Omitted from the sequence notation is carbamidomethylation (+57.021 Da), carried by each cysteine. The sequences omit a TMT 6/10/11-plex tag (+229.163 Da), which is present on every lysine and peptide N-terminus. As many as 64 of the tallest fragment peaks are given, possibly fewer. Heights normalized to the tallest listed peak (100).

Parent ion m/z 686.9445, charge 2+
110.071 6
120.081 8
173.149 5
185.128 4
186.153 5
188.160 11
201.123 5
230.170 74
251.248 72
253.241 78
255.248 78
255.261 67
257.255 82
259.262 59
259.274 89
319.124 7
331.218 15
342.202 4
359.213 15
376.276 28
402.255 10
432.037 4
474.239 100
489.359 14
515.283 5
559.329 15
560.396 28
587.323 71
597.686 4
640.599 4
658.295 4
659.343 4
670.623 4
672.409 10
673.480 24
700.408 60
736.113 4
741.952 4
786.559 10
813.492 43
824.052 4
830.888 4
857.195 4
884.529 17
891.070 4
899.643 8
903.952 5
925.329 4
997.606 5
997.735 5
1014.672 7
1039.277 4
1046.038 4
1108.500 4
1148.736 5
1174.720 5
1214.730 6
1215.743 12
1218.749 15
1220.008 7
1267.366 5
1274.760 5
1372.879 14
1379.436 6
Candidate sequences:
* EDLILAIK [0.70]
* EDLIALIK [0.05]
These differ by one swap of neighbours.
Precursor neutral mass: 1371.874 Da
Fragment matches for the first candidate: [(230.170, "tag ion"), (331.218, "a1"), (342.202, "internal DLI"), (359.213, "b1"), (376.276, "y1"), (474.239, "b2"), (489.359, "y2"), (559.329, "a3"), (560.396, "y3"), (587.323, "b3"), (672.409, "a4"), (673.480, "y4"), (700.408, "b4"), (786.559, "y5"), (813.492, "b5"), (884.529, "b6"), (899.643, "y6"), (997.606, "b7"), (1014.672, "y7"), (1372.879, "precursor")]

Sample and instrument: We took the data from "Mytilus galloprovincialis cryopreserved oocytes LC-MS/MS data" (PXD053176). Biological source: Mytilus galloprovincialis. The sample: material: oocytes; multiplexed conditions: seawater control, DMSO 1.5 M, ethylene glycol 1.5 M, each cryoprotectant with flash freezing or monitored slow freezing; fraction: 5. The proteins were cleaved with trypsin. Which instrument? LTQ Orbitrap Elite.